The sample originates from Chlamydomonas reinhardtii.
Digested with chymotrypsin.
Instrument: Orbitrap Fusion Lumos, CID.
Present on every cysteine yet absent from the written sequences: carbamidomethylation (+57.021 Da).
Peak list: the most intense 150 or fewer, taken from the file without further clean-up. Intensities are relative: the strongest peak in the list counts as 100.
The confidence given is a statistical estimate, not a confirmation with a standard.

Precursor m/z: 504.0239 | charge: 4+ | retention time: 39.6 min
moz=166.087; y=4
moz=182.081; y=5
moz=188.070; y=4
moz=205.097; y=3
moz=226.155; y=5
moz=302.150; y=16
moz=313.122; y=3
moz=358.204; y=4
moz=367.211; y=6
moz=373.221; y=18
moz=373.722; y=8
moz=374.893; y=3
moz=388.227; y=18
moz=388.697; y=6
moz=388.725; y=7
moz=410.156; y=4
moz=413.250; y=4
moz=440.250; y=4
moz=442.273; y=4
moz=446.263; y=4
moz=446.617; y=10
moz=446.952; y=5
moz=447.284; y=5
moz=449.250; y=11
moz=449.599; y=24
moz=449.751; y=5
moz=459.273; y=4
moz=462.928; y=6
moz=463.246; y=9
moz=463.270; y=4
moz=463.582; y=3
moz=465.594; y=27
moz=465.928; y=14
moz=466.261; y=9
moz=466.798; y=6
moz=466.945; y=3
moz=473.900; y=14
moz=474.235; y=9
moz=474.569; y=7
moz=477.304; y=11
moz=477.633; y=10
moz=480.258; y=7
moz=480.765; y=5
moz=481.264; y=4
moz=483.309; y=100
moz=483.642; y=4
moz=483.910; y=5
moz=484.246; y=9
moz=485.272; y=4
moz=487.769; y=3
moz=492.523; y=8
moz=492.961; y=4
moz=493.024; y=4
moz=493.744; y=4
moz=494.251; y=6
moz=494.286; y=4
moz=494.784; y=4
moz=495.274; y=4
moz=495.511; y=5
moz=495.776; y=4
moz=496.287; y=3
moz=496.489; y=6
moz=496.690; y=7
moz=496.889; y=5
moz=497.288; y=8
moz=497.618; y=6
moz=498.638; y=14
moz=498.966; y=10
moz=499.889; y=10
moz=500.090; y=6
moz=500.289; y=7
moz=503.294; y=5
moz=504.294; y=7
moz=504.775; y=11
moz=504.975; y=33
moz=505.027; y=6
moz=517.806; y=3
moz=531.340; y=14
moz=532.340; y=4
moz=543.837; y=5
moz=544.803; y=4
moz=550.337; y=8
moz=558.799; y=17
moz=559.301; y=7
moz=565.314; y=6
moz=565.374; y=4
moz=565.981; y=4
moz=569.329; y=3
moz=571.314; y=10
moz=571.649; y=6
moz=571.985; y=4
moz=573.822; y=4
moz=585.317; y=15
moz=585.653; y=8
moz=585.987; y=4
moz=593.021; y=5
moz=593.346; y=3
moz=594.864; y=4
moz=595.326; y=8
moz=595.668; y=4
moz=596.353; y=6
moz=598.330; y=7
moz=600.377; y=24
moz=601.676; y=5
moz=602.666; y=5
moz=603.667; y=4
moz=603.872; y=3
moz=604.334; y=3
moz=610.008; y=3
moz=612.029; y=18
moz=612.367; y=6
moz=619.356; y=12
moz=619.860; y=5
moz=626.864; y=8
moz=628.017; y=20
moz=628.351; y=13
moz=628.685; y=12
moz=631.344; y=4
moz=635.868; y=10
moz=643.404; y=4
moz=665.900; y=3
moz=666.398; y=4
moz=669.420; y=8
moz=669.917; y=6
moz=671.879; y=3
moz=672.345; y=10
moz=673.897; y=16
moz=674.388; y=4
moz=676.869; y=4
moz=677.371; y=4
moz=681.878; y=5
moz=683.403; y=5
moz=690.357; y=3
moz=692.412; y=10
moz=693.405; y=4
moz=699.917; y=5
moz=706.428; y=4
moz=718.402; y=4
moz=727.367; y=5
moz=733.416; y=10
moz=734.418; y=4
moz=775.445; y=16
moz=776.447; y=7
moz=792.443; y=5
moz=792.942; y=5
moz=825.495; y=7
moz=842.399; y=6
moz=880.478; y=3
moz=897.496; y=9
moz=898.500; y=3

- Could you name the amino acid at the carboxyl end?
  W, that is, tryptophan.

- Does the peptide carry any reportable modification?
  Nope.

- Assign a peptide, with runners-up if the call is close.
  MKKCIDNLLPKNKQPW [0.99]

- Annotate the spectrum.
  628.017 y15 3+, 558.799 b9 2+, 302.150 y2, 585.317 y14 3+, 628.351 y15 3+ isotope, 628.685 y15 3+ 2nd isotope, 619.356 y10 2+, 449.250 y7 2+, 571.314 b14 3+, 672.345 y5, 733.416 y12 2+, 897.496 y7, 585.653 y14 3+ isotope, 559.301 b9 2+ isotope, 388.697 b6 2+, 571.649 b14 3+ isotope, 792.443 b13 2+, 619.860 y10 2+ isotope, 449.751 y7 2+ isotope, 792.942 b13 2+ isotope, 571.985 b14 3+ 2nd isotope, 677.371 y11 2+ isotope, 585.987 y14 3+ 2nd isotope, 676.869 y11 2+, 493.744 b8-NH3 2+, 898.500 y7 isotope, 880.478 y7-NH3, 205.097 y1